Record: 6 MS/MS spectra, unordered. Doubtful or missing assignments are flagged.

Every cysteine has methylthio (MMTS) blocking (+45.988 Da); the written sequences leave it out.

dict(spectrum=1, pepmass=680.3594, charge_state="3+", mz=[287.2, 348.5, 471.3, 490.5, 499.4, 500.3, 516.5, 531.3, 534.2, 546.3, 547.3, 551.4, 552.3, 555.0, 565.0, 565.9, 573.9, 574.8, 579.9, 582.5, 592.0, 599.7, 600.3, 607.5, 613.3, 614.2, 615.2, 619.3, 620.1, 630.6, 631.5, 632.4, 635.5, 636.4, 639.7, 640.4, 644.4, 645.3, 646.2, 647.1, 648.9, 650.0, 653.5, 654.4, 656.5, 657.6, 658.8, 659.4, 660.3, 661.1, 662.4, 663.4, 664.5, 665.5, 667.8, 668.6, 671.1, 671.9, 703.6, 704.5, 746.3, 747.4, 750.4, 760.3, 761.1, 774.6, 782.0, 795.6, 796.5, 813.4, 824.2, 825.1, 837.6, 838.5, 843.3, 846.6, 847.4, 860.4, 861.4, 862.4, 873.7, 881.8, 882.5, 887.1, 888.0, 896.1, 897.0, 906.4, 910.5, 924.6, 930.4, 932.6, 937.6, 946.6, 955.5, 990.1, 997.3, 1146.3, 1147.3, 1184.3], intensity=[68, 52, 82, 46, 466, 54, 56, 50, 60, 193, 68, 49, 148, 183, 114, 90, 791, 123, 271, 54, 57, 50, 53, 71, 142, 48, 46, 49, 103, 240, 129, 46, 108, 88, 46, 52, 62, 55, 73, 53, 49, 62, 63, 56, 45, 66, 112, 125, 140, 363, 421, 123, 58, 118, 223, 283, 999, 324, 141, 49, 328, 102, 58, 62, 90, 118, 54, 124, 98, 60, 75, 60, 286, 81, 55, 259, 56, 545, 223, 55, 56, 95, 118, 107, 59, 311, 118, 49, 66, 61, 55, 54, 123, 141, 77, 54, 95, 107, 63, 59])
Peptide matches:
1. RAVPRDEIGNPEANATVTK isolated at M+1 - 0.98
Chemical formula: C85H144N28O30; Monoisotopic mass: 2037.0603 Da; Share of listed intensity explained: 14%; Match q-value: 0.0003
Annotation:
ion	m/z
y9	930.4
y11++	551.4
b8	937.6
b10++	555.0
b12++	667.8
b13++	703.6
b16++	846.6
b17++	896.1
b18++	946.6
b16-H2O++	837.6
b17-H2O++	887.1

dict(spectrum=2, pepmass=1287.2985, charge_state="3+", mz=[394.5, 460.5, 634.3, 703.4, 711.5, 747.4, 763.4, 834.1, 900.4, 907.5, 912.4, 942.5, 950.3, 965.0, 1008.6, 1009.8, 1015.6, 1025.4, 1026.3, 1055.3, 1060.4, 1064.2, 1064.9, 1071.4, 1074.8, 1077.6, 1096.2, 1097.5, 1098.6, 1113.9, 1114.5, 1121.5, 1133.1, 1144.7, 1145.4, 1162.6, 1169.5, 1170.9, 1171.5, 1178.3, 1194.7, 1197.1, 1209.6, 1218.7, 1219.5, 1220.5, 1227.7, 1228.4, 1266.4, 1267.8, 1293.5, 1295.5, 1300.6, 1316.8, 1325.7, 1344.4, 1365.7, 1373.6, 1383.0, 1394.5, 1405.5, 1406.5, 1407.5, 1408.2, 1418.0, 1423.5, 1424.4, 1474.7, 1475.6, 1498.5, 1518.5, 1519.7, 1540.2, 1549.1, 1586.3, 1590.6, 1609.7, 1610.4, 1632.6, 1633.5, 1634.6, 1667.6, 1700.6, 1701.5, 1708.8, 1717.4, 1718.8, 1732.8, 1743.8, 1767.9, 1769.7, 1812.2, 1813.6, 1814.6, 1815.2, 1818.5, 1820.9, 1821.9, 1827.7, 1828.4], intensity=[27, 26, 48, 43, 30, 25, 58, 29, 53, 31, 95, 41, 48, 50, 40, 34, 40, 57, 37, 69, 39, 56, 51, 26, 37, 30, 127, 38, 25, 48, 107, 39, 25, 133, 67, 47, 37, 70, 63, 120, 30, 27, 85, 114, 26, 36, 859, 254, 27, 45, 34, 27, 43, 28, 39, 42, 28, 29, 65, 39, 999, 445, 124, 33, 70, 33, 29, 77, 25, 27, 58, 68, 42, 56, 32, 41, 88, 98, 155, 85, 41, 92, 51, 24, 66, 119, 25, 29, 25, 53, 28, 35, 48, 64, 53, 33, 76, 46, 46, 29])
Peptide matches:
1. ILVVTDPEFDHQPVTEGSYVNIPVIALCSTDSPTR isolated at M+1 - 0.25
2. ILVVTDPEFDHQPVTEGSYVN[Deamidated]IPVIALCSTDSPTR - 0.10
3. ILVVTDPEFDHQ[Deamidated]PVTEGSYVNIPVIALCSTDSPTR - 0.10
Annotation, taking the likeliest candidate:
ion	m/z
y8	912.4
y9	1025.4
y10	1096.2
y11	1209.6
y13	1405.5
y15	1632.6
y25++	1365.7
y29++	1609.7
y30++	1667.6
y31++	1717.4
b11	1266.4
b12	1394.5
b14	1590.6
b16	1820.9
b20++	1114.5
b22++	1227.7
b24++	1325.7
b32++	1743.8
b22-H2O++	1218.7
y9 13C	1026.3
y13 13C	1406.5
y15 13C	1633.5
b16 13C	1821.9

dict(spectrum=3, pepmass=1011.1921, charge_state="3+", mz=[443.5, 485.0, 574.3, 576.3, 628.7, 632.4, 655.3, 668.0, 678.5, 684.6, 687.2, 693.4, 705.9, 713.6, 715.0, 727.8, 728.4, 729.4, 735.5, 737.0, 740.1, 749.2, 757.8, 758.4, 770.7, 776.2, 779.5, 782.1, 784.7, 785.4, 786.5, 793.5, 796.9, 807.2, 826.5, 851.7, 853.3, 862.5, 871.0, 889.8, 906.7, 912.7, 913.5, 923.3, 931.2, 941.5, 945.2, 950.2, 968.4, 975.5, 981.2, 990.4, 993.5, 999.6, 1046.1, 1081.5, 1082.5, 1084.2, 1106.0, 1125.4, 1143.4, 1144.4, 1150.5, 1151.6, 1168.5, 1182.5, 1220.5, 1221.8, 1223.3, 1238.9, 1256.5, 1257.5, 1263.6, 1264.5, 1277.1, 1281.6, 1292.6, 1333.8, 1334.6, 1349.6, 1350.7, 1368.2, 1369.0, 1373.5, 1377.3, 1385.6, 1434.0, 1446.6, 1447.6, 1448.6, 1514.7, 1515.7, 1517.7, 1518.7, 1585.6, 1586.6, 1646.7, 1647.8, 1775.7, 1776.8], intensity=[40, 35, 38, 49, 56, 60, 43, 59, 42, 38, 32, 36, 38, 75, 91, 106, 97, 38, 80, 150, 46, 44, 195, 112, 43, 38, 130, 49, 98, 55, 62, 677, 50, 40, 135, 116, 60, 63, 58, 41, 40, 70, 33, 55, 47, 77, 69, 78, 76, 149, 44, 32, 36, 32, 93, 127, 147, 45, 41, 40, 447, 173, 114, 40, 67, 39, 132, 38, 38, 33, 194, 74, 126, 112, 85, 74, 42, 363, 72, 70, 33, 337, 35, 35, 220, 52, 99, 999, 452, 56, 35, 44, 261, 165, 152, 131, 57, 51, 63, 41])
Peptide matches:
1. LVNEKELDAMLEEAPGPINFTQLLSLF - 0.99
Chemical formula: C138H219N31O43S; Monoisotopic mass: 3030.5624 Da; Precursor mass error: -2.6 ppm; Share of listed intensity explained: 63%; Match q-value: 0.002
Annotation:
ion	m/z
y8	968.4
y9	1082.5
y11	1292.6
y12	1349.6
y13	1446.6
y14	1517.7
y15	1646.7
y16	1775.7
b7	826.5
b8	941.5
b10	1143.4
b11	1256.5
b12	1385.6
b13	1514.7
b13++	757.8
b14	1585.6
b14++	793.5
b18++	975.5
b20++	1106.0
b22++	1220.5
b23++	1277.1
b24++	1333.8
b25++	1377.3
b26++	1434.0
y5-H2O	574.3
b8-H2O	923.3
b10-H2O	1125.4
b25-H2O++	1368.2
b14-H2O++ or b14-NH3++	784.7
b10 13C	1144.4
b11 13C	1257.5
y12 13C	1350.7
y13 13C	1447.6
y14 13C	1518.7
b14 13C	1586.6
y15 13C	1647.8
y16 13C	1776.8

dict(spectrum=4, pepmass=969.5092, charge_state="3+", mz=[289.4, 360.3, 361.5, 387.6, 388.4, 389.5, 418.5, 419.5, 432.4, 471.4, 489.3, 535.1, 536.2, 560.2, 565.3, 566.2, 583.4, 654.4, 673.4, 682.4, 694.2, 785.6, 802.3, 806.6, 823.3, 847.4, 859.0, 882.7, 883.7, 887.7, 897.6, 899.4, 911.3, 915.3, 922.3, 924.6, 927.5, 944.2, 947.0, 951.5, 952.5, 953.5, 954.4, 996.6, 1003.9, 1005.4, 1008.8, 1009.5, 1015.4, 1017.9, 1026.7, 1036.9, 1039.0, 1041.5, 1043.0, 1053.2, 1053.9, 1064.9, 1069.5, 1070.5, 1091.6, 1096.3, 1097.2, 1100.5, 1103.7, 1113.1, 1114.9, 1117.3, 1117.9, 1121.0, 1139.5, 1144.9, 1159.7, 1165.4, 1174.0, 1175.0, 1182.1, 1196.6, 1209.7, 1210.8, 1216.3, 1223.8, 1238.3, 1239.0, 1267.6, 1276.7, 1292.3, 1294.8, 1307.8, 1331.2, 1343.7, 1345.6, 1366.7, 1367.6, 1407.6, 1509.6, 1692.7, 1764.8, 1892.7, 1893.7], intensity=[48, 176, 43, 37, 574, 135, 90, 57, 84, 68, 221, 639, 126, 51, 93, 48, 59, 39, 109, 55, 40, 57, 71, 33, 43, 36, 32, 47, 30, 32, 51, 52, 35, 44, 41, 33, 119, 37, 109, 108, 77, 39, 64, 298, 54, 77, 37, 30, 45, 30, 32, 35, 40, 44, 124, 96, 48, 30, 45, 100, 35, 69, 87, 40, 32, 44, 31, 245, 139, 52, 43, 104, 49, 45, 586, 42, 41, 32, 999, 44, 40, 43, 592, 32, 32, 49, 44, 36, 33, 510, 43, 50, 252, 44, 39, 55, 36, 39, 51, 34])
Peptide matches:
1. VGAGAPVYLAAVM[Oxidation]EYLAAEVLELAGN[Deamidated]AAR - 0.60
2. VGAGAPVYLAAVM[Oxidation]EYLAAEVLELAGNAAR[Deamidated] - 0.25
Annotation, taking the likeliest candidate:
ion	m/z
y4	432.4
y5	489.3
y6	560.2
y7	673.4
b10	899.4
b12	1069.5
b14	1345.6
b19++	947.0
b21++	1053.2
b22++	1117.9
b23++	1174.0
b24++	1209.7
b25++	1238.3
b27++	1331.2
y12-H2O	1196.6
b20++ or y10-H2O	996.6
b28++ or y27-H2O++	1366.7

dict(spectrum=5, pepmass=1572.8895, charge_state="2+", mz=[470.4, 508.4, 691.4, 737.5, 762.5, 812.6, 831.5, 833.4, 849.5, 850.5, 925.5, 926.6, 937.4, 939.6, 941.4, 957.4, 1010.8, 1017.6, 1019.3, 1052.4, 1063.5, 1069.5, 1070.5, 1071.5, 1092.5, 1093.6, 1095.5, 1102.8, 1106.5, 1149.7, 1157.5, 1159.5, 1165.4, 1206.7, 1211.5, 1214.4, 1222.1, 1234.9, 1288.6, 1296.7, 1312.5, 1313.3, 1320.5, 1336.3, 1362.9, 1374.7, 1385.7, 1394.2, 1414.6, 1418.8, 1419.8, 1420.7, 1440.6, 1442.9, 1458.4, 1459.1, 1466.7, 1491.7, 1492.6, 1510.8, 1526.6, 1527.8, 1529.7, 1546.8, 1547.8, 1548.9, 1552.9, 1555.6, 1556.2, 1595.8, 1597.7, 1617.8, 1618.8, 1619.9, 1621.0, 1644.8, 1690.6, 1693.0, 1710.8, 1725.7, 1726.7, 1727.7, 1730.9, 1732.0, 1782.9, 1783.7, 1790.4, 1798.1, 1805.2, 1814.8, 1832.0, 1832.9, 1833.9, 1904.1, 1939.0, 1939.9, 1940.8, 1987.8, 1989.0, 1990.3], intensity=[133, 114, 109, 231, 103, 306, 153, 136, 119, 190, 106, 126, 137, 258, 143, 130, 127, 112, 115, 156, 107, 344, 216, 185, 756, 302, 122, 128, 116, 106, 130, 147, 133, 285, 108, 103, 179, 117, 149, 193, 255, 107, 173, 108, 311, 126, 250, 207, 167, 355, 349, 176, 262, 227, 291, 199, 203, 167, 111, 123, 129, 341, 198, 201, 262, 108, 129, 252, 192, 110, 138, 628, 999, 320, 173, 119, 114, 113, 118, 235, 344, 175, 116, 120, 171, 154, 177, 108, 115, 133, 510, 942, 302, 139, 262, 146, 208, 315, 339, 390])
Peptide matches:
1. NDEELN[Deamidated]KLLSGVTIAQGGVLPNIQAVLLPK - 0.85
2. N[Deamidated]DEELNKLLSGVTIAQGGVLPNIQAVLLPK - 0.10
Chemical formula: C140H238N36O45; Monoisotopic mass: 3143.7442 Da; Precursor mass error: +6.4 ppm; Share of listed intensity explained: 27%
Annotation, taking the likeliest candidate:
ion	m/z
y10	1092.5
y14	1418.8
y15	1546.8
y16	1617.8
y17	1730.9
y18	1832.0
y28++	1458.4
b8	957.4
b9	1070.5
b10	1157.5
b11	1214.4
b13	1414.6
b14	1527.8
b16	1726.7
y15-NH3	1529.7
b9-H2O	1052.4
b9 13C	1071.5
y10 13C	1093.6
y14 13C	1419.8
b16 13C	1727.7
y17 13C	1732.0

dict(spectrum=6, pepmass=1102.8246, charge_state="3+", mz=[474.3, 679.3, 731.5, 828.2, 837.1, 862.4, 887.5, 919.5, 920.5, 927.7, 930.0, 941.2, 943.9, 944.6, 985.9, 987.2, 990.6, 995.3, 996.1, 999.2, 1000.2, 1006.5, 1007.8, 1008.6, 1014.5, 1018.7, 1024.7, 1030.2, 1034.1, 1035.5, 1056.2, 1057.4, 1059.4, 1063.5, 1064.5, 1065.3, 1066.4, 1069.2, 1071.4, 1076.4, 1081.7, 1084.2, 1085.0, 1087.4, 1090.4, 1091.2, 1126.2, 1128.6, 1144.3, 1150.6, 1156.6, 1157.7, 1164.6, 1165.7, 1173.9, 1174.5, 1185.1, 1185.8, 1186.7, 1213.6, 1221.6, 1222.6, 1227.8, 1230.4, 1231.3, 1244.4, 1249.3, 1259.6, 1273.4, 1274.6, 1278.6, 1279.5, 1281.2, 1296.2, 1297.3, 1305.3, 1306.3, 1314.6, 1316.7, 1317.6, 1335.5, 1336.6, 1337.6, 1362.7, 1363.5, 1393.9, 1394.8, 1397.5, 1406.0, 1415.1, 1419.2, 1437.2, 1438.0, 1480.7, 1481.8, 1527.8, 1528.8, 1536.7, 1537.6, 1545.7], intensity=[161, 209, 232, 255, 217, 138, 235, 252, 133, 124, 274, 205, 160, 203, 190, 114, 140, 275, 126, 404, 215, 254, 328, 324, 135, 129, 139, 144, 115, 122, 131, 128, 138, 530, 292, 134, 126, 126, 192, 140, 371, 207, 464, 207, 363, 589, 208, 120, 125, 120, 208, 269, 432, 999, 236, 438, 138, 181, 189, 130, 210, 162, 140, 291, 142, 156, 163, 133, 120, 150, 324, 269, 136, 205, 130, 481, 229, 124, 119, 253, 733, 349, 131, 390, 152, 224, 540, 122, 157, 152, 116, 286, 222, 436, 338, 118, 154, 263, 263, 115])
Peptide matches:
1. ESESCDCLQGFQLTHSLGGGTGSGMGTLLISK isolated at M+1 - 0.90
Chemical formula: C135H221N37O49S5; Monoisotopic mass: 3304.4542 Da; Share of listed intensity explained: 41%
Annotation:
ion	m/z
y7	731.5
y8	862.4
y9	919.5
y10	1006.5
y11	1063.5
y12	1164.6
y13	1221.6
y14	1278.6
y15	1335.5
y18++	837.1
y19++	887.5
y20++	943.9
y21++	1007.8
y22++	1081.7
y24++	1174.5
y26++	1305.3
y27++	1362.7
y28++	1437.2
y29++	1480.7
b9	1087.4
b10	1144.3
b17++	985.9
b18++	1014.5
b20++	1071.4
b22++	1150.6
b26++	1316.7
y15-H2O	1317.6
b8-H2O	941.2
b9-H2O	1069.2
b10-H2O	1126.2
y9 13C	920.5
y11 13C	1064.5
y14 13C	1279.5
y15 13C	1336.6

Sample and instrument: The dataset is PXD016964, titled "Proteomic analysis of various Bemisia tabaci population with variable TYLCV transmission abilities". Sample source (organism): Bemisia tabaci. Recorded for this sample: material: whole adult insects; medium: cotton seedlings. The peptides result from digestion with trypsin. The experiment used LTQ Orbitrap Velos as its mass spectrometer. The fragment scans are low resolution (about ±0.5 m/z).